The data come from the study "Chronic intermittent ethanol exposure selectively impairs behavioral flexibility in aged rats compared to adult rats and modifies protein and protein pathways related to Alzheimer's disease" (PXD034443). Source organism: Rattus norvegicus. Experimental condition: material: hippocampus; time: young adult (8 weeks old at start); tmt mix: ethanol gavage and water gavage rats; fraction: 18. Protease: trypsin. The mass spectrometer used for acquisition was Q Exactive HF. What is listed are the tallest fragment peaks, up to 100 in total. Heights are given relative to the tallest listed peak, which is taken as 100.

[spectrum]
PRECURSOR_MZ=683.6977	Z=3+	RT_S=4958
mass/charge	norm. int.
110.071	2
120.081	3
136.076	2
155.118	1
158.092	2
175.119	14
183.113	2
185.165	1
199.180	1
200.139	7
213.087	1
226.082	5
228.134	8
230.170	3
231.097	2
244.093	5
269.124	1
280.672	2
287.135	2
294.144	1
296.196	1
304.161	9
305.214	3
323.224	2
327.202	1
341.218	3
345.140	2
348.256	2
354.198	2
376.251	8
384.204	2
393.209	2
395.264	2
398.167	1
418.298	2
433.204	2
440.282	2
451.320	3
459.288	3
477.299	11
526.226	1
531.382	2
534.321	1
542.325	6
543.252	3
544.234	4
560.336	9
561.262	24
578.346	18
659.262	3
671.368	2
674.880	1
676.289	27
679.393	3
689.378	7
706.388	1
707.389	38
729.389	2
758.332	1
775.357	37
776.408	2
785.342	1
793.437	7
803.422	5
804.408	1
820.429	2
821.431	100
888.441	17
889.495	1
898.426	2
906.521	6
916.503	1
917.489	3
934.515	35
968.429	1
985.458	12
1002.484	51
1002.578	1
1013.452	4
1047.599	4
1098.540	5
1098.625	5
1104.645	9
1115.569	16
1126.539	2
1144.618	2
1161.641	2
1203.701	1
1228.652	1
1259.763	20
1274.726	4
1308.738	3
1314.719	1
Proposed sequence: (tmtpro)-ATTENLLNLVDQEER (prob. 0.99)
Precursor error: +0.1 ppm; Bonds covered: 14 of 14; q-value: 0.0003; Neutral mass: 2048.071 Da
Annotated peaks:
175.119 → y1
304.161 → y2
433.204 → y3
561.262 → y4
676.289 → y5
775.357 → y6
888.441 → y7
1002.484 → y8
1115.569 → y9
1228.652 → y10
376.251 → b1
477.299 → b2
578.346 → b3
707.389 → b4
821.431 → b5
934.515 → b6
1047.599 → b7
1161.641 → b8
1274.726 → b9
158.092 → y1-NH3
287.135 → y2-NH3
543.252 → y4-H2O
544.234 → y4-NH3
659.262 → y5-NH3
758.332 → y6-NH3
985.458 → y8-NH3
1098.540 → y9-NH3
459.288 → b2-H2O
560.336 → b3-H2O
689.378 → b4-H2O
803.422 → b5-H2O
804.408 → b5-NH3
916.503 → b6-H2O
917.489 → b6-NH3
1144.618 → b8-NH3
348.256 → a1
679.393 → a4
793.437 → a5
906.521 → a6
200.139 → int. NL-CO
213.087 → int. TE-H2O
226.082 → int. EN-H2O
228.134 → int. NL
231.097 → int. TE
244.093 → int. EN
327.202 → int. NLV
341.218 → int. NLL
345.140 → int. TEN
305.214 → whole tag